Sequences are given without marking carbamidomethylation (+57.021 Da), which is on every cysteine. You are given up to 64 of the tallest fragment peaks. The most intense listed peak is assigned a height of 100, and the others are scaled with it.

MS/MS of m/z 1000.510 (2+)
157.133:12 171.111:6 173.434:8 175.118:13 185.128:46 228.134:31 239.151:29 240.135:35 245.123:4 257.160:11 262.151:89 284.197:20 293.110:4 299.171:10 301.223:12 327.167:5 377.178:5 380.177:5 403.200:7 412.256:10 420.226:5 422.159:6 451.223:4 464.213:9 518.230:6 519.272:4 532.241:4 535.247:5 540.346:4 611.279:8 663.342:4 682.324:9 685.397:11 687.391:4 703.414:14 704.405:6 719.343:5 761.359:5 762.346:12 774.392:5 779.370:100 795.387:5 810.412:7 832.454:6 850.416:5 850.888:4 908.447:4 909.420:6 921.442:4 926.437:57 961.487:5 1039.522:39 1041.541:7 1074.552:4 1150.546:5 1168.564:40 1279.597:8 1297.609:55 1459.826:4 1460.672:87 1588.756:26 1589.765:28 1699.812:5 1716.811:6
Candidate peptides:
1) LAVQKYEELFPAFSDSR, 99%
Modifications: none | Formula: C92H138N22O28 | Calculated monoisotopic mass: 1999.0051 Da | Matched intensity: 81% | Source protein: Alpha-soluble NSF attachment protein (Napa, Q9DB05) | Position in protein: 223-239 | Residues the ladder does not order: L1-A2
Assignments: a2 at 157.133, internal AV at 171.111, y1 at 175.118, b2 at 185.128, internal VQ at 228.134, y2-NH3 at 245.123, internal QK at 257.160, y2 at 262.151, b3 at 284.197, internal AVQ at 299.171, y3 at 377.178, internal PAFS at 403.200, b4 at 412.256, internal QKY at 420.226, internal YEE at 422.159, y4 at 464.213, b5 at 540.346, y5 at 611.279, y6 at 682.324, b6-H2O at 685.397, b6 at 703.414, y7-H2O at 761.359, y7-NH3 at 762.346, y7 at 779.370, b7 at 832.454, y15^2 at 908.447, y8-NH3 at 909.420, y8 at 926.437, y9 at 1039.522, y10-H2O at 1150.546, y10 at 1168.564, y11-H2O at 1279.597, y11 at 1297.609, y12 at 1460.672, y13 at 1588.756, y13 M+1 at 1589.765, y14-NH3 at 1699.812, y14 at 1716.811

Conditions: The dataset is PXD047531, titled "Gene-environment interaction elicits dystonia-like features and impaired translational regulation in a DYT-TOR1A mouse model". The sample under study is from Mus musculus. Recorded for this sample: material: cerebral cortex; treatment: naive (no nerve injury); fraction: 5. Protease used: trypsin. The fragmentation method was HCD, and the measurements were made on Orbitrap Fusion.